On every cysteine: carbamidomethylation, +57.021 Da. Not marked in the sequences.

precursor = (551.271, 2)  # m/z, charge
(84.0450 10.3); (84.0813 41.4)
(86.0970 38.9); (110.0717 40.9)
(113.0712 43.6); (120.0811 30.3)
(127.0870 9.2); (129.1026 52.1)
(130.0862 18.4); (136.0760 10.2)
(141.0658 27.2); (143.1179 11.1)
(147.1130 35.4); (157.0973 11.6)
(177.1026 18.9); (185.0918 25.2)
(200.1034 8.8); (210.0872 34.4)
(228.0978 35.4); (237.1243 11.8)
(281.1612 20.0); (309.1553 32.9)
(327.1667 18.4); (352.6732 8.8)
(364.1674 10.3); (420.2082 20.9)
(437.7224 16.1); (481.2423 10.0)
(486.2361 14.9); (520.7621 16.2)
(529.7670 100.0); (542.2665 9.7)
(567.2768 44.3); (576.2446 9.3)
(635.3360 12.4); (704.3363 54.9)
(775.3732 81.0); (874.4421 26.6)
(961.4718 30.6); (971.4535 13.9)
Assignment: [+43.0058]-PSVAHFGSEK [99%]
Molecular formula: C48H72N14O16
Ions assigned: 84.0450 [imm(E-H2O)] | 84.0813 [imm(K-NH3)] | 110.0717 [imm(H)] | 113.0712 [a1] | 120.0811 [imm(F)] | 129.1026 [y1-H2O] | 130.0862 [y1-NH3] | 141.0658 [b1] | 147.1130 [y1] | 200.1034 [a2] | 210.0872 [b2-H2O] | 228.0978 [b2] | 309.1553 [b3-H2O] | 327.1667 [b3] | 352.6732 [y6 2+] | 420.2082 [y4] | 437.7224 [y8 2+] | 481.2423 [y9 2+] | 542.2665 [parent-H2O 2+] | 567.2768 [y5] | 704.3363 [y6] | 775.3732 [y7] | 874.4421 [y8] | 961.4718 [y9]

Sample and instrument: Derived from Homo sapiens. Sample conditions: strain: U2OS; treatment: hydroxyurea; time: 24 h; extract: His10-SUMO-2 conjugate purification (denaturing). The proteins were cleaved with trypsin. Fragmentation used: HCD.